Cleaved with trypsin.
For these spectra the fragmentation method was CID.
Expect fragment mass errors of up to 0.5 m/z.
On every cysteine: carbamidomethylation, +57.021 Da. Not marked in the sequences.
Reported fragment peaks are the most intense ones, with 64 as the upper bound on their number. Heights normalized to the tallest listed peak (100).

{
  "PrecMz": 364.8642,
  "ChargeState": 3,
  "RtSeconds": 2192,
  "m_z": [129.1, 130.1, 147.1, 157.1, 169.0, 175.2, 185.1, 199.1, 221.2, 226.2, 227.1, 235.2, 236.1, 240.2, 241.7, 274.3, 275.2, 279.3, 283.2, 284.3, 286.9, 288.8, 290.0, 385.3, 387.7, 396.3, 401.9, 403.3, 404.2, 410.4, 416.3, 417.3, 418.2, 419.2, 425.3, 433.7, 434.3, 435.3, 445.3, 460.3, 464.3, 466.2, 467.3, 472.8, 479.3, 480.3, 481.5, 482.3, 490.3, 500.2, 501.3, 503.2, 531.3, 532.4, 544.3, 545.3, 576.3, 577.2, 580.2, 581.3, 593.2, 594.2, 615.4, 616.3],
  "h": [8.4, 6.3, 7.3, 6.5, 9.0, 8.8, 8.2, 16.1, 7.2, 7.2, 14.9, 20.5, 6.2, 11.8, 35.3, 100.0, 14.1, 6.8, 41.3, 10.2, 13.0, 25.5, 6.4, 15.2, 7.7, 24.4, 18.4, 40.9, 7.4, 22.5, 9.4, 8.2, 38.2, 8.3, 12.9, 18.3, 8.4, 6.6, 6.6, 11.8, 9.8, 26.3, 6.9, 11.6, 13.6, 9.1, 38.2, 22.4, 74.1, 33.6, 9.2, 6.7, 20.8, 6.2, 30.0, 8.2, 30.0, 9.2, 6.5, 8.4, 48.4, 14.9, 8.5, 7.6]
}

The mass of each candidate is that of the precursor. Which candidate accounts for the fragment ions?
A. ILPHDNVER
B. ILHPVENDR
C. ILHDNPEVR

Answer: C (ILHDNPEVR). The number of matched b and y ions is 8 for A, 7 for B and 11 for C.

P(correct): 0.99
Fragment matches:
y2+: 274.3
y8++: 490.3
b5+: 593.2
y3+: 403.3
y4+: 500.2
b7++: 410.4
y7++: 433.7
b2+: 227.1
b5+ M+1: 594.2
b4+: 479.3
b4++: 240.2
y4+ M+1: 501.3
y1+: 175.2
y3+ M+1: 404.2
y1-H2O+: 157.1